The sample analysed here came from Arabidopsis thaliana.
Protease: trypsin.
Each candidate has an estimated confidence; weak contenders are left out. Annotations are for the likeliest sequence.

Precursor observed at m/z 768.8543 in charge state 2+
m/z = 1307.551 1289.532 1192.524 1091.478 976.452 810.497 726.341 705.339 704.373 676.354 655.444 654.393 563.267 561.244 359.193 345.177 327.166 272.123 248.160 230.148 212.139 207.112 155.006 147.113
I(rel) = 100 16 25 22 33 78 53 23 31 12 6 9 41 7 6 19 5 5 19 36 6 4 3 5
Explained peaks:
y1 147.113
y2 248.160
y5 563.267
y6 676.354
y9 976.452
y10 1091.478
y11 1192.524
y12 1307.551
b2 230.148
b3 345.177
b5 561.244
b12 1289.532
y3-18 359.193
b2-18 212.139
b3-18 327.166
Putative IDs: {"TKDTDGNEIGEETK": "99%"}
Calculated mass: 1535.6951 Da; Intensity explained: 62%; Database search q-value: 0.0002; Neutral mass: 1535.694 Da